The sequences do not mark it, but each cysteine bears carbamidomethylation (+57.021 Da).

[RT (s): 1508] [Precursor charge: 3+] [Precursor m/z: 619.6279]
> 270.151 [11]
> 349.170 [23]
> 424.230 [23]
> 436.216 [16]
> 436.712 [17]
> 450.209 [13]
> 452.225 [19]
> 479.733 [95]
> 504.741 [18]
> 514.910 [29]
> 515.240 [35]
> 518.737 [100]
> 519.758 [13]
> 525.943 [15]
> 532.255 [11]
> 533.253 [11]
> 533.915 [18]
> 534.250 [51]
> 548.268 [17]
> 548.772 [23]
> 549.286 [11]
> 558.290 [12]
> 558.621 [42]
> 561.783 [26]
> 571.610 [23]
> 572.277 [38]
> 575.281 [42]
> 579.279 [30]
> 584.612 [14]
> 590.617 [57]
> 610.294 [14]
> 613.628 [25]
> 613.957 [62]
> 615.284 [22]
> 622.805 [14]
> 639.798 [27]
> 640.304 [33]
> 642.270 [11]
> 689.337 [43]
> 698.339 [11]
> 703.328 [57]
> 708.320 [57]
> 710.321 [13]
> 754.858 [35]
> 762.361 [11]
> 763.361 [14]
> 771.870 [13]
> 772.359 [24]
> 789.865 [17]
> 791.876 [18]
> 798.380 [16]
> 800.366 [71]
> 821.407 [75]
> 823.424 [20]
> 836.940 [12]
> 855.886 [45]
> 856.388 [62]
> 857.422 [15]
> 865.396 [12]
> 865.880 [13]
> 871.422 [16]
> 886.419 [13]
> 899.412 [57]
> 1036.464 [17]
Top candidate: SGLGHYFHHIEVMSDK - high, 99%
Matched intensity: 68%; Bonds covered: 15 of 15; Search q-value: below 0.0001; Residues whose order the peaks leave open: none
Peaks accounted for:
| m/z | ion |
|---|---|
| 349.170 | y3 |
| 424.230 | a5 |
| 450.209 | b8²⁺ |
| 452.225 | b5 |
| 479.733 | y8²⁺ |
| 518.737 | b9²⁺ |
| 533.915 | y13³⁺ |
| 548.268 | y9²⁺ |
| 548.772 | y9²⁺ 13C |
| 571.610 | y14³⁺ |
| 575.281 | b10²⁺ |
| 579.279 | y5 |
| 590.617 | y15³⁺ |
| 613.628 | precursor-H2O³⁺ |
| 613.957 | precursor-NH3³⁺ |
| 615.284 | b6 |
| 639.798 | b11²⁺ |
| 640.304 | b11²⁺ 13C |
| 689.337 | b12²⁺ |
| 703.328 | y11²⁺ |
| 708.320 | y6 |
| 754.858 | b13²⁺ |
| 762.361 | b7 |
| 771.870 | y12²⁺ |
| 798.380 | b14²⁺ |
| 800.366 | y13²⁺ |
| 821.407 | y7 |
| 855.886 | b15²⁺ |
| 856.388 | b15²⁺ 13C |
| 871.422 | a8 |
| 899.412 | b8 |
| 1036.464 | b9 |

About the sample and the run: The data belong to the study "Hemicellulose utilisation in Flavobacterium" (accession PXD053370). Sample from Flavobacterium sp. F52. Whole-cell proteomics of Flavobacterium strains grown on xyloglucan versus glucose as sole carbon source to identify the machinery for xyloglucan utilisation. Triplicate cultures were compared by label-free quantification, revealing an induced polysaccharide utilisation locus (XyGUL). Sample details: material: whole cells; medium: minimal A medium with glucose. Proteins were cut into peptides with trypsin. Source instrument: Orbitrap Fusion.